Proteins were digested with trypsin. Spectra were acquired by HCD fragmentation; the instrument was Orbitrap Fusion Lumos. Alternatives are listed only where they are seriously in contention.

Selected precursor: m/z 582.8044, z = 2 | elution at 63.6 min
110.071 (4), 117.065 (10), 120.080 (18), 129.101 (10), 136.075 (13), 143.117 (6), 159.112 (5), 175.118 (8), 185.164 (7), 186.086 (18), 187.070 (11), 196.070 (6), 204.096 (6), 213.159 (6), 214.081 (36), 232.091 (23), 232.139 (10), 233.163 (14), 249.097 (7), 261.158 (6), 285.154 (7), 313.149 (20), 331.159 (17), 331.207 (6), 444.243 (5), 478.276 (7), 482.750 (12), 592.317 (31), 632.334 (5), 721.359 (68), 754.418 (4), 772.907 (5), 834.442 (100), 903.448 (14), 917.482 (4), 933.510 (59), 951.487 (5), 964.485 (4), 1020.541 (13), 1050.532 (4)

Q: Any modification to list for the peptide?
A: Yes, list carbamidomethylation on the N-terminus.

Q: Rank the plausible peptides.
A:
1. [+57.0215]-SSVLENFVGR [85%]
2. another sequence or form [15%]

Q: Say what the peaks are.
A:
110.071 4 ?
117.065 10 a1
120.080 18 Imm-F
129.101 10 ?
136.075 13 ?
143.117 6 ?
159.112 5 ?
175.118 8 y1
185.164 7 int VL-CO
186.086 18 ?
187.070 11 ?
196.070 6 ?
204.096 6 a2
213.159 6 int VL
214.081 36 b2-H2O
232.091 23 b2
232.139 10 y2
233.163 14 ?
249.097 7 ?
261.158 6 ?
285.154 7 ?
313.149 20 b3-H2O
331.159 17 b3
331.207 6 y3
444.243 5 b4
478.276 7 y4
482.750 12 ?
592.317 31 y5
632.334 5 ?
721.359 68 y6
754.418 4 ?
772.907 5 ?
834.442 100 y7
903.448 14 ?
917.482 4 ?
933.510 59 y8
951.487 5 ?
964.485 4 ?
1020.541 13 y9
1050.532 4 ?

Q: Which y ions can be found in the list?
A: y1, y2, y3, y4, y5, y6, y7, y8 and y9.